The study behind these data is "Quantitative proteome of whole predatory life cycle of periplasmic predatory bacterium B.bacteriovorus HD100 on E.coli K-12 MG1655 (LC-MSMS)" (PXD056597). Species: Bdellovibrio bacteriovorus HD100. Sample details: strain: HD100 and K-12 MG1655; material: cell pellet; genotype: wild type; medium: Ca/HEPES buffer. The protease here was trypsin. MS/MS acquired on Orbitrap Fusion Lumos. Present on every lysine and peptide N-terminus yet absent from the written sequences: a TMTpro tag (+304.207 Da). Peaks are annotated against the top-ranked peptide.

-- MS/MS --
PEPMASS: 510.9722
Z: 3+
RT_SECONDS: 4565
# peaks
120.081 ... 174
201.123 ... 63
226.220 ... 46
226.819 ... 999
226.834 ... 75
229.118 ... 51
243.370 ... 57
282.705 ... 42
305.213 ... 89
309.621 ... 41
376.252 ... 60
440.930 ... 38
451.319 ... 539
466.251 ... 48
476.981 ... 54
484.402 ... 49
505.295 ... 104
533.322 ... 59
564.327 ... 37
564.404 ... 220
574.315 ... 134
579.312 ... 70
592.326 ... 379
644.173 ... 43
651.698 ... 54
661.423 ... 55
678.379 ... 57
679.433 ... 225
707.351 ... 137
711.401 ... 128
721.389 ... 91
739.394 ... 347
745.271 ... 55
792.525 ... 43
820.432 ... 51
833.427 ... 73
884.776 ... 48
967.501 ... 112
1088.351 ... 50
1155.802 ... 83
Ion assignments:
m/z 451.319: y_1 +K
m/z 564.404: y_2 +L
m/z 282.705: y_2^2
m/z 679.433: y_3 +D
m/z 376.252: b_1 +A
m/z 505.295: b_2 +E
m/z 592.326: b_3 +S
m/z 739.394: b_4 +F
m/z 967.501: b_6 +ID
m/z 661.423: y_3-18
m/z 574.315: b_3-18
m/z 721.389: b_4-18
m/z 564.327: a_3
m/z 711.401: a_4
m/z 201.123: ID-28 internal
m/z 229.118: ID internal
m/z 120.081: imm. F
m/z 305.213: intact tag
Proposed sequence: AESFIDLK
Certainty: near certain, 99%
Modifications: only the fixed ones; Explained intensity: 56%; Cleavages seen: 7 of 7; From protein: Phosphohistidine phosphatase (sixA, Q6MP54); Residues: 128-135; Organism: Bdellovibrio bacteriovorus; Precursor neutral mass: 1529.895 Da; Order not shown by the fragments: none